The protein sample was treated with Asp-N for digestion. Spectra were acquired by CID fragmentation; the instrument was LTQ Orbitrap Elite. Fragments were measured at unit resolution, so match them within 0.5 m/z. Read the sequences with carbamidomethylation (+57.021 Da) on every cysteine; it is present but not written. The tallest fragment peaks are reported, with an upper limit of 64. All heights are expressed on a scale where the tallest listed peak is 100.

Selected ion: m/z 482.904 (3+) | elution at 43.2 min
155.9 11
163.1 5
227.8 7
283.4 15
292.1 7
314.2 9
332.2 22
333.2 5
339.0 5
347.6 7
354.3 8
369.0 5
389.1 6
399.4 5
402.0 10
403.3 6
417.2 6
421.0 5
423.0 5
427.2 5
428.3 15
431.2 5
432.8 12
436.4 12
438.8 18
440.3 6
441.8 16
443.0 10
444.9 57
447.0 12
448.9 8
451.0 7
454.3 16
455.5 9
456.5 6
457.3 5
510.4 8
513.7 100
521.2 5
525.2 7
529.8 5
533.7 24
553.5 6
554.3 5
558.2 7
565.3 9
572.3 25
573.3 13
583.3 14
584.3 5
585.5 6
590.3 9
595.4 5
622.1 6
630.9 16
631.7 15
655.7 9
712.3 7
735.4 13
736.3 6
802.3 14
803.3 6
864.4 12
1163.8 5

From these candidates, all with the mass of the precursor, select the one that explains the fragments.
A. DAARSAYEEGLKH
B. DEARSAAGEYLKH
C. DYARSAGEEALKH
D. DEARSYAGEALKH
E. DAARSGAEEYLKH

A: DAARSAYEEGLKH.

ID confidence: secure, 99%
Fragment ions: 155.9 y1, 454.3 y4, 227.8 y4²⁺, 583.3 y5, 292.1 y5²⁺, 712.3 y6, 595.4 y10²⁺, 630.9 y11²⁺, 444.9 y12³⁺, 572.3 b6, 735.4 b7, 864.4 b8, 432.8 b8²⁺, 565.3 y5-H2O, 347.6 y6-H2O²⁺, 584.3 y5 13C, 736.3 b7 13C